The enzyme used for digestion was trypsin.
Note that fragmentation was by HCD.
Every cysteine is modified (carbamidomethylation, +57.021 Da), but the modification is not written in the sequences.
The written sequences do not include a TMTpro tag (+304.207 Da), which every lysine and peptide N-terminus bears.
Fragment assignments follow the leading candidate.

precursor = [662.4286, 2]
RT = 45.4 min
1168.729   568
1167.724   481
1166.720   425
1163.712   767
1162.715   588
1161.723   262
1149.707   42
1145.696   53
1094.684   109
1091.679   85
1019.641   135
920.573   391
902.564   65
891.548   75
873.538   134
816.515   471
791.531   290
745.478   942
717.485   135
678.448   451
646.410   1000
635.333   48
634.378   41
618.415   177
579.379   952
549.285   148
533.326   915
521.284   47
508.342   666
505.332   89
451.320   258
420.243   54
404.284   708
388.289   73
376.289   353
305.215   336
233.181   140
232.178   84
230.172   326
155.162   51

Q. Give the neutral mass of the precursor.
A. It comes to 1322.843 Da, via (m/z − 1.00728) × 2.

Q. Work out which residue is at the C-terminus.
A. Lysine (K).

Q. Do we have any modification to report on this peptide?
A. Modifications to report: none.

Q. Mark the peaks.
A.
451.320  y1
508.342  y2
579.379  y3
678.448  y4
791.531  y5
920.573  y6
404.284  b1
533.326  b2
646.410  b3
745.478  b4
816.515  b5
873.538  b6
902.564  y6-H2O
376.289  a1
505.332  a2
618.415  a3
717.485  a4
305.215  cleaved tag

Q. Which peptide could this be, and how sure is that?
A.
* VELVAGK - very strong, 99%